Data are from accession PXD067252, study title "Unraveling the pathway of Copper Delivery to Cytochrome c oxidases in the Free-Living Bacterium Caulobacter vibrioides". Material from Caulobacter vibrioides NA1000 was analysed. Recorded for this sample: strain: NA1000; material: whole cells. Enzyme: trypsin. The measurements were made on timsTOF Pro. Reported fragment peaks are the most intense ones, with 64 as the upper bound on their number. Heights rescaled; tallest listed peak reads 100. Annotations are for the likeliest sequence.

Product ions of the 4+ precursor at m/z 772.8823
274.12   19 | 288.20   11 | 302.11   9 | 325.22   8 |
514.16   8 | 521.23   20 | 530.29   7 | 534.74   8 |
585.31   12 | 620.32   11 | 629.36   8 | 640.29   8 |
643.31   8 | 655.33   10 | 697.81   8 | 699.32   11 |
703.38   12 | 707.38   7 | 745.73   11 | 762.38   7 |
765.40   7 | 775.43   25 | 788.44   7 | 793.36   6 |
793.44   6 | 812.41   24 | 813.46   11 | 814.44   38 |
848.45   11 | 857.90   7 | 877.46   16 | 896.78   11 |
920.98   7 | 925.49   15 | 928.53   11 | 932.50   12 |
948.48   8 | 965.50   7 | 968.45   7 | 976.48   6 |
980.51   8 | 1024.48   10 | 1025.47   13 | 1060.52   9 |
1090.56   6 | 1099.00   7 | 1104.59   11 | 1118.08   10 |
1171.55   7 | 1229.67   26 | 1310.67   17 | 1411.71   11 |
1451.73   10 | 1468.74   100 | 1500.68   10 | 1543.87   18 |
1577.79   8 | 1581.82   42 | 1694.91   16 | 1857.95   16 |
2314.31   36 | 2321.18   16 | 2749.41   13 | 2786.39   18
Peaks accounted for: {"1468.74": "y14", "1581.82": "y15", "274.12": "a2", "1310.67": "y12", "877.46": "y7", "1857.95": "y17", "1694.91": "y16", "1411.71": "y13", "813.46": "y7-CH4SO", "620.32": "y11++", "896.78": "y24+++", "1104.59": "y10-CH4SO", "302.11": "b2", "697.81": "b11++", "534.74": "b9++", "920.98": "y17-NH3++"}
ID: DWVTNVHDTYYLIGTAAGPHPYPVM(+15.99)VR
Assignment confidence: good, 90%
Mods: oxidation on M25
Chemical formula: C142H206N36O40S
Calculated mass: 3087.4913 Da
Share of listed intensity explained: 35%
Backbone bonds with an ion: 11 of 26
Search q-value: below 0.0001
Precursor neutral mass: 3087.500 Da
Order not fixed by the main ion series: D1-W2, T4-T9, A17-H20, P21-R27